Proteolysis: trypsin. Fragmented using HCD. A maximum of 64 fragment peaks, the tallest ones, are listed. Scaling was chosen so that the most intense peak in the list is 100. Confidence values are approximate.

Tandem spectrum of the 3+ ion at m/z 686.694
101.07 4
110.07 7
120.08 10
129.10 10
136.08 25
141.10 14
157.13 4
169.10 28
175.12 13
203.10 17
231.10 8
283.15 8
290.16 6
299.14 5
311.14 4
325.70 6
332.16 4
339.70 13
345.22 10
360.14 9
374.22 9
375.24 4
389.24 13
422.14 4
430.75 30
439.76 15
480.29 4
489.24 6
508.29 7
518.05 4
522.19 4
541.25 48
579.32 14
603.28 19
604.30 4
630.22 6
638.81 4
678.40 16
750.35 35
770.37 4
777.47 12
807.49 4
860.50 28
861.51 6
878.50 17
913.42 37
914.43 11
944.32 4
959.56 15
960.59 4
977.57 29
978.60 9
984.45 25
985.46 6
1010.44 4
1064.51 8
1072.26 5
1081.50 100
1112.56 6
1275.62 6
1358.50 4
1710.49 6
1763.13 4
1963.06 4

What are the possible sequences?
[+42.0106]-KVTHAVVTVPAYFNDAQR
Conf.: 98%

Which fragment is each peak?
175.12 y1, 374.22 y3, 489.24 y4, 603.28 y5, 750.35 y6, 913.42 y7, 984.45 y8, 1081.50 y9, 541.25 y9++, 508.29 b4, 579.32 b5, 290.16 b5++, 678.40 b6, 339.70 b6++, 777.47 b7, 389.24 b7++, 878.50 b8, 439.76 b8++, 977.57 b9, 860.50 b8-H2O, 430.75 b8-H2O++, 959.56 b9-H2O, 480.29 b9-H2O++, 141.10 internal-PA-CO, 169.10 internal-PA, 283.15 internal-YF-CO, 311.14 internal-YF, 332.16 internal-PAY, 101.07 imm(Q), 110.07 imm(H), 120.08 imm(F), 136.08 imm(Y)

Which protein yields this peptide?
Endoplasmic reticulum chaperone BiP (HSPA5, P11021), residues 164 to 181.

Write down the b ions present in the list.
b4, b5, b6, b7, b8 and b9.

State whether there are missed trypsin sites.
Yes, 1: after K1.

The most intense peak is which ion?
The peak at m/z 1081.50 is y9: the last 9 residues (PAYFNDAQR), charge 1+.